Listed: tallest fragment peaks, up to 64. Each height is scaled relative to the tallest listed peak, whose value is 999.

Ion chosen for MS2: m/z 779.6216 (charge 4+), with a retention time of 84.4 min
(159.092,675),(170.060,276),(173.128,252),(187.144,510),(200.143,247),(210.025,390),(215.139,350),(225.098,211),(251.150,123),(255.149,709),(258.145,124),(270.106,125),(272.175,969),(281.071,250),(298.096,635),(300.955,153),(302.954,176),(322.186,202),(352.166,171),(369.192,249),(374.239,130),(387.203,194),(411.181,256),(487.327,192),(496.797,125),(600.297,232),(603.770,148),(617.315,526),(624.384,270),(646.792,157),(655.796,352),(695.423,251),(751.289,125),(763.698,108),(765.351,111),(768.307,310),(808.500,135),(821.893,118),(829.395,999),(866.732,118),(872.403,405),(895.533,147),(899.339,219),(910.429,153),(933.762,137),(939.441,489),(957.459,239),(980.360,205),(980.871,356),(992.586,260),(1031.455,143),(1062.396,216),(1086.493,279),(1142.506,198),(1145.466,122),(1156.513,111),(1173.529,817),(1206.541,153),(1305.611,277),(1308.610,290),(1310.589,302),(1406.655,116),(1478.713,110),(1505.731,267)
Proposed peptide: WLSLPDDERPYVYAVHSEQPDTFGHR with an M+1 precursor - doubtful, 35%; anything else - leaning, 65%
Precursor neutral mass: 3114.457 Da (M+1 peak)
Ion assignments: 159.092 is imm(W), 225.098 is int. HS, 272.175 is a2, 387.203 is b3, 617.315 is y5, 646.792 is y11-H2O++, 655.796 is y11++, 829.395 is y7, 872.403 is y22+++, 939.441 is y8-H2O, 957.459 is y8, 1086.493 is y9, 1173.529 is y10, 1310.589 is y11

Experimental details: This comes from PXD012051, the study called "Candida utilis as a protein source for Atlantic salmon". Biological source: Salmo salar. Proteins were cut into peptides with trypsin. The measurements were made on Q Exactive.